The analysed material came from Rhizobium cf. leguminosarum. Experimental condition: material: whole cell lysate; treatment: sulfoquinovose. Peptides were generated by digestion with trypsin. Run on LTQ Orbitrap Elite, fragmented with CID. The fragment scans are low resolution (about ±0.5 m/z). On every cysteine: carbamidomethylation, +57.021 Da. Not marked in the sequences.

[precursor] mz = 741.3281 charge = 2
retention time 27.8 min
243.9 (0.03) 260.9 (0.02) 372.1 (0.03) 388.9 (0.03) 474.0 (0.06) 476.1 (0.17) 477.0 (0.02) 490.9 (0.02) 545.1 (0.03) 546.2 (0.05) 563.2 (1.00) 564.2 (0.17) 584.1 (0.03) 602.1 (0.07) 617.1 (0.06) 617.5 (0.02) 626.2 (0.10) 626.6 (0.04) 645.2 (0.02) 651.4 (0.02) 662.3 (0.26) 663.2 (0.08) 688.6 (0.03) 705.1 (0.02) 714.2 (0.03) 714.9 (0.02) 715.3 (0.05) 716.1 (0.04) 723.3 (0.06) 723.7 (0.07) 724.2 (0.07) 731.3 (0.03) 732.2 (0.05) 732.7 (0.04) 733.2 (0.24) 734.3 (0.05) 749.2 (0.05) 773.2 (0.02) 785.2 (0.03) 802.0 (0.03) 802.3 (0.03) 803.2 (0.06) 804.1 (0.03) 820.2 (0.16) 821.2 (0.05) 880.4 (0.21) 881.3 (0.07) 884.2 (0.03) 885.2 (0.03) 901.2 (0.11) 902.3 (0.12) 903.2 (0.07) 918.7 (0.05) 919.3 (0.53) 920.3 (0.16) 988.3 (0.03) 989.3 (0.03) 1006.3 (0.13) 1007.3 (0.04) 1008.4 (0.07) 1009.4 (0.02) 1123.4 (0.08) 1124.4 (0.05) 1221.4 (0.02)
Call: DDQDQFAVSSQNK (99%)
Modified residues: none; Chemical formula: C60H92N18O26; Error: -0.9 ppm; Matched intensity: 83%; Bonds covered: 9 of 12; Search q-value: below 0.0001; Neutral mass: 1480.642 Da
Fragment matches: y5 563.2; b8 919.3; y6 662.3; y7 733.2; y8 880.4; y5 13C 564.2; y4 476.1; b8 13C 920.3; b7 820.2; b9 1006.3; b8-17 902.3; b8-18 901.2; y11^2 626.2; y10 1123.4; y6 13C 663.2; y9 1008.4; b8-17 13C 903.2; y8 13C 881.3; b5 602.1; b4 474.0; b7-17 803.2; b7 13C 821.2; y10 13C 1124.4; y7-18 715.3; b6 749.2; y7 13C 734.3; y5-17 546.2; b9 13C 1007.3; b7-18 802.3; b7-17 13C 804.1; b9-18 988.3; y5-18 545.1; b5-18 584.1; y3-17 372.1; y2 260.9; b11 1221.4; y9 13C 1009.4; y4 13C 477.0; y6-17 645.2